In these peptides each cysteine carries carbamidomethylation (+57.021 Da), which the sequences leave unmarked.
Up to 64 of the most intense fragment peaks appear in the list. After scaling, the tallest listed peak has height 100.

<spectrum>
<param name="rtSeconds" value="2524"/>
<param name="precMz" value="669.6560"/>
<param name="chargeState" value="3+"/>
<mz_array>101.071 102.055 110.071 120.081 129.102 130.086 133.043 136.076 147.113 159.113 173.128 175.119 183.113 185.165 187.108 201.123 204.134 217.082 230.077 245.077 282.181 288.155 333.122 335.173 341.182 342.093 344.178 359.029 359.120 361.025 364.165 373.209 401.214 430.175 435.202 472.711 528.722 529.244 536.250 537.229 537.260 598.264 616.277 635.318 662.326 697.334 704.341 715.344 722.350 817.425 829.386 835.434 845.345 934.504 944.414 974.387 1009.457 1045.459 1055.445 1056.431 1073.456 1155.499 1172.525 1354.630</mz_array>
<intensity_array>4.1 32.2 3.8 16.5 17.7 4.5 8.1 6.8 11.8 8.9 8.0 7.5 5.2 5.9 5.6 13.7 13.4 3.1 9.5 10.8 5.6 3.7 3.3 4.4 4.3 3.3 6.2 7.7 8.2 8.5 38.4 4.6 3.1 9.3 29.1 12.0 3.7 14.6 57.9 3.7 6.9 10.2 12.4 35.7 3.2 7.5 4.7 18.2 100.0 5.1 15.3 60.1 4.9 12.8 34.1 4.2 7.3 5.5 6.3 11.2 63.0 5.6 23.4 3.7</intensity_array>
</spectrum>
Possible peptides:
1. VPNAM[+15.9949]SVNDEVLSVTACGK [highly likely]
Elemental formula: C82H139N23O31S2; Monoisotopic mass: 2005.9449 Da; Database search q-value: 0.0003; Protein: Murinoglobulin-1 (Mug1, P28665); Location: 235-253; Species: Mus musculus; Observed mass: 2005.946 Da; Order not shown by the fragments: V1-M5
Peaks accounted for:
147.113 y1
204.134 y2
364.165 y3
435.202 y4
536.250 y5
635.318 y6
722.350 y7
835.434 y8
934.504 y9
529.244 b5
616.277 b6
715.344 b7
829.386 b8
944.414 b9
1073.456 b10
1172.525 b11
129.102 y1-H2O
130.086 y1-NH3
187.108 y2-NH3
704.341 y7-H2O
817.425 y8-H2O
598.264 b6-H2O
697.334 b7-H2O
1009.457 b10-CH4SO
1055.445 b10-H2O
1056.431 b10-NH3
1155.499 b11-NH3
1354.630 b13-H2O
1045.459 a10
173.128 internal LS-CO
183.113 internal LS-H2O
201.123 internal LS
217.082 internal DE-CO
230.077 internal ND
245.077 internal DE
288.155 internal SVT
333.122 internal NAM[+15.9949]
359.120 internal NDE
430.175 internal PNAM[+15.9949]
102.055 immonium E
133.043 immonium C(cam)

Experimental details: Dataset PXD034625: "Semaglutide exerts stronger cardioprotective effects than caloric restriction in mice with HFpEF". The sample was prepared from Mus musculus. Sample details: material: blood plasma. The proteins had been digested by trypsin. MS/MS fragmentation: HCD.